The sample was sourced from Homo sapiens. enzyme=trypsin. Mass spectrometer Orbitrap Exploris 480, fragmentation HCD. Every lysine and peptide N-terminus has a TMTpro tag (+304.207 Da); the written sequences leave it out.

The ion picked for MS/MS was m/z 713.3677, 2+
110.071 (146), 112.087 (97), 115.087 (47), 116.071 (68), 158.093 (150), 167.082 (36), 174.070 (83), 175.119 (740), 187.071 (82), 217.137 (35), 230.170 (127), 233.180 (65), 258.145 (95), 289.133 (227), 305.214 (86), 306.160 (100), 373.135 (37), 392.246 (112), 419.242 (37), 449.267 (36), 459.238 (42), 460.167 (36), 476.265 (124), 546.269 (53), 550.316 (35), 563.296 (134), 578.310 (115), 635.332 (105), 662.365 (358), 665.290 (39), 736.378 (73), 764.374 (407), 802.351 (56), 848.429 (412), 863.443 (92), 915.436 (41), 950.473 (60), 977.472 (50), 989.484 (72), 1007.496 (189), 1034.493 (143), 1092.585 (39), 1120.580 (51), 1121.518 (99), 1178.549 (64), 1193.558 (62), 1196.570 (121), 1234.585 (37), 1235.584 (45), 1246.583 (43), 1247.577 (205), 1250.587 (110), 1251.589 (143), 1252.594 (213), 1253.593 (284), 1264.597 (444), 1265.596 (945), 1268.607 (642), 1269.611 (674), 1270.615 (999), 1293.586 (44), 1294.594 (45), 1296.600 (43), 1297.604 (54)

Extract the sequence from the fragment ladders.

The precursor appears at m/z 713.3677 with charge 2+; its neutral mass is 1424.721 Da.

The y ions, taken from the C-terminus, build up from water plus a proton (19.018):
y1 175.119: +156.101 = R
y2 306.160: +131.041 = M
y3 419.242: +113.082 = L/I
y4 476.265: +57.023 = G
y5 563.296: +87.031 = S
y6 662.365: +99.069 = V
y? 848.429: +186.064 = possibly W, or A + D, or E + G (order not shown)
y? 977.472: +129.043 = E
y? 1034.493: +57.021 = G
Gap from the last y ion to MH+: 391.24 = S with the terminal +304.21

b ladder, starting at 1.007 for a proton, read from the N-terminus:
b1 392.246: +391.239 = S with the terminal +304.21
b2 449.267: +57.021 = G
b3 578.310: +129.043 = E
b4 635.332: +57.022 = G
b5 764.374: +129.042 = E
b6 863.443: +99.069 = V
b7 950.473: +87.030 = S
b8 1007.496: +57.023 = G
b9 1120.580: +113.084 = L/I
Final b -> MH+ less water: 287.14 = possibly M + R, or T + W (order not shown)

matched_peptide = SGEGEVSGLMR; calculated_mass = 1424.725 Da. The mass differences alone cannot distinguish L from I.

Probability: 99%
Ions assigned: 112.09 = imm. R-NH3 | 158.09 = y1-NH3 | 175.12 = y1 | 258.15 = int(SGL) | 289.13 = y2-NH3 | 305.21 = whole tag | 306.16 = y2 | 373.14 = int(GEGE) | 392.25 = b1 | 419.24 = y3 | 449.27 = b2 | 459.24 = y4-NH3 | 476.27 = y4 | 546.27 = y5-NH3 | 550.32 = a3 | 563.30 = y5 | 578.31 = b3 | 635.33 = b4 | 662.37 = y6 | 736.38 = a5 | 764.37 = b5 | 848.43 = y8 | 863.44 = b6 | 950.47 = b7 | 977.47 = y9 | 989.48 = b8-H2O | 1007.50 = b8 | 1034.49 = y10 | 1092.59 = a9 | 1120.58 = b9